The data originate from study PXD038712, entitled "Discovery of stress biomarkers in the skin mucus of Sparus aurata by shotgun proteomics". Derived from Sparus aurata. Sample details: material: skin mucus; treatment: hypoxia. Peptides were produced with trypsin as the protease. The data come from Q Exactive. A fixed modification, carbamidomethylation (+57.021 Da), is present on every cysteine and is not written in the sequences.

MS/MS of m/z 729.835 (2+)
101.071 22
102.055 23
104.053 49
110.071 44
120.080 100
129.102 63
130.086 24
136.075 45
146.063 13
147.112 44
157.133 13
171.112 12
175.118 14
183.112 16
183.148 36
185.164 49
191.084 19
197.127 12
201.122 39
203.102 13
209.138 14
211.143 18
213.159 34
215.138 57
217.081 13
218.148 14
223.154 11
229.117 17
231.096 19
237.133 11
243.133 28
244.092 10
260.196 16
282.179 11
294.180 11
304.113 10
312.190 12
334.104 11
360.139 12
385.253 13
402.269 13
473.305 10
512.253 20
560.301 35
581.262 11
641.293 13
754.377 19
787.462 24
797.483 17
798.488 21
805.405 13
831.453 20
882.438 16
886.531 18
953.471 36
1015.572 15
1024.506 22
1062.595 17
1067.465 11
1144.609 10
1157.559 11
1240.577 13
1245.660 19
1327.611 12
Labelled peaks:
- Q immonium, 101.071
- E immonium, 102.055
- M immonium, 104.053
- F immonium, 120.080
- y1-H2O+, 129.102
- y1-NH3+, 130.086
- y1+, 147.112
- a2+, 191.084
- int. SDT, 304.113
- b3+, 334.104
- y4+, 512.253
- y5+, 641.293
- y6+, 754.377
- y7+, 882.438
- y8+, 953.471
- y9+, 1024.506
- y11+, 1240.577
- y12+, 1327.611
Putative IDs:
  MSDTAAQLESFMK - firm, 99%
Formula: C61H99N15O22S2
Bonds covered: 10 of 12
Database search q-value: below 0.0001
Taxon: Sparus aurata
Order not shown by the fragments: S10-M12